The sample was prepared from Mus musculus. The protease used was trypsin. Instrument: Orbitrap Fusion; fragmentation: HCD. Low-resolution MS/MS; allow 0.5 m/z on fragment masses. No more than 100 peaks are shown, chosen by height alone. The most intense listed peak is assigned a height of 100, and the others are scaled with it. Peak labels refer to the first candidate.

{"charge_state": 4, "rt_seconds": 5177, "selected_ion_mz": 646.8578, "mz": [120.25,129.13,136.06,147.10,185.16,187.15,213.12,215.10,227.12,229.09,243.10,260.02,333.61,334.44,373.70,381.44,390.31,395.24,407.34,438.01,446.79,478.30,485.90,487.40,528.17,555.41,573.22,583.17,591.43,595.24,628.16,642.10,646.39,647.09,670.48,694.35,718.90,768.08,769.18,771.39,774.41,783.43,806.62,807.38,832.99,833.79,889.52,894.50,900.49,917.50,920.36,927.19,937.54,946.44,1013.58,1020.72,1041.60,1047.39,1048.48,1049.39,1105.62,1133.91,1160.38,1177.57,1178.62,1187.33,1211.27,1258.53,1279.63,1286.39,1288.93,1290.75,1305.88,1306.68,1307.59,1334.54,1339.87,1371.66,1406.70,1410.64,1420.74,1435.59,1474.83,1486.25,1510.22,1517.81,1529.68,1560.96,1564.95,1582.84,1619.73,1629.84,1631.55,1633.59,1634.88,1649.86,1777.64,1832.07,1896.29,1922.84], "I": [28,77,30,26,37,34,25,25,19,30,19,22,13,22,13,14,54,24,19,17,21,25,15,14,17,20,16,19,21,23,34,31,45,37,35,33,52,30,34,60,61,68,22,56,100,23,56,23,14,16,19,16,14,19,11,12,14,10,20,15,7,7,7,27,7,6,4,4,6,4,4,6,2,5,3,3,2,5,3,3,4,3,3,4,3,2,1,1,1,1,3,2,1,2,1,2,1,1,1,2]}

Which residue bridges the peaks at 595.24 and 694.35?
Gap of 99.11 observed, consistent with residue mass 99.07 for valine (V).

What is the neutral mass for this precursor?
In daltons, 2583.402, from (m/z − 1.00728) × 4.

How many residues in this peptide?
A total of 22 residues.

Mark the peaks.
y1	147.10
y2	260.02
y3	407.34
y4	478.30
y5	591.43
y9	1048.48
y10	1177.57
y11	1305.88
y12++	718.90
y13++	783.43
y14++	832.99
y15++	889.52
y16++	946.44
b3	395.24
b5	595.24
b6	694.35
b7	807.38
b8	920.36
b11	1279.63
b13++	769.18
y1-H2O	129.13
y2-NH3	243.10
immonium F	120.25
y9 isotope	1049.39
y10 isotope	1178.62

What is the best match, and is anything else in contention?
1) HKELSVLLVEMKEAQEEIAFLK, 0.99

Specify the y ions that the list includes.
y1, y2, y3, y4, y5, y9, y10, y11, y12, y13, y14, y15 and y16.